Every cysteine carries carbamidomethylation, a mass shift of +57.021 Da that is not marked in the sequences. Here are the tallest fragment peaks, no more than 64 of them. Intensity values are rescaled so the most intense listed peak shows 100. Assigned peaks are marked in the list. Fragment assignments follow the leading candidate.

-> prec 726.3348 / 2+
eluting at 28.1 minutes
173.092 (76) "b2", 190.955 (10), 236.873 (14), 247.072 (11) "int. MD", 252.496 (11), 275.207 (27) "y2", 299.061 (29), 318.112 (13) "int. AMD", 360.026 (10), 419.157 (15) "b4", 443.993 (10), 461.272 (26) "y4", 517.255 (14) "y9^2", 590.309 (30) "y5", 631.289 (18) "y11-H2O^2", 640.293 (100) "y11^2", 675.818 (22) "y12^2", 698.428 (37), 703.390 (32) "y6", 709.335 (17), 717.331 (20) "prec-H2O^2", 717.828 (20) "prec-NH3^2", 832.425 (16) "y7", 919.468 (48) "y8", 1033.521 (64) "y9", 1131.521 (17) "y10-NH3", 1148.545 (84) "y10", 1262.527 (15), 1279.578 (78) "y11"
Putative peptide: TAMDNSEIEGEKK
Reliability: almost certain, 99%
Monoisotopic mass: 1450.6610 Da
Precursor error: -4.1 ppm
Matched intensity: 83%
Precursor neutral mass: 1450.655 Da
Residues the ladder does not order: G10-E11

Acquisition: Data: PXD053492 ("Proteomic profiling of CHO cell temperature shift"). Taxonomy: Cricetulus griseus. Experimental condition: strain: CHO-K1 (monoclonal antibody producing); material: cells; medium: SFM-II; treatment: temperature shift to 31 °C. Digestion: trypsin. Spectra were recorded on Orbitrap Eclipse using HCD fragmentation.